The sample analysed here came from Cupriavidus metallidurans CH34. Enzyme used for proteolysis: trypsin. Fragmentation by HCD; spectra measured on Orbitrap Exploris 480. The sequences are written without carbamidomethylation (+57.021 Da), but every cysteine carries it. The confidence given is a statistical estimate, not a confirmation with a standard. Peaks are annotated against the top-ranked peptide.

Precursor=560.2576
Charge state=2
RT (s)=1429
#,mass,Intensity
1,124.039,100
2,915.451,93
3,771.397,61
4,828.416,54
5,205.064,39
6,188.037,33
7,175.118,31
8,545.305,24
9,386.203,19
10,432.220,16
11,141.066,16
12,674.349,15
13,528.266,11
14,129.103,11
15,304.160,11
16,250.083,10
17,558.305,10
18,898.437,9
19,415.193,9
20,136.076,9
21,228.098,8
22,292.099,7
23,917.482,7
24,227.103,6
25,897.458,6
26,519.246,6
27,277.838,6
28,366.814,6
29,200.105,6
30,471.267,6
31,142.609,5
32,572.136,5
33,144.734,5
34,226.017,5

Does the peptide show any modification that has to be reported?
Yes, the peptide bears oxidation on M2.

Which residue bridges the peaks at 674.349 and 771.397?
The residue mass of proline (P) is 97.053, which matches the gap of 97.048.

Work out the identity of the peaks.
175.118,y1 +R
304.160,y2 +E
432.220,y3 +Q
545.305,y4 +L
674.349,y5 +E
771.397,y6 +P
386.203,y6++
828.416,y7 +G
915.451,y8 +S
205.064,b2 +GM(ox)
292.099,b3 +S
415.193,y3-NH3
897.458,y8-H2O
898.437,y8-NH3
141.066,b2-CH4SO
228.098,b3-CH4SO
227.103,int(PE)

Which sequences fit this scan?
GM(ox)SGPELQER
Certainty: near certain
Other possibilities: none found

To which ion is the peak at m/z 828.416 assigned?
You are looking at y7 at m/z 828.416, which corresponds to the last 7 residues (GPELQER), charge 1+.

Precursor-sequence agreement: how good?
The m/z should be 560.2586 in theory, so the error is -1.8 ppm.

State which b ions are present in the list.
b2 and b3.

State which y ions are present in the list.
y1, y2, y3, y4, y5, y6, y7 and y8.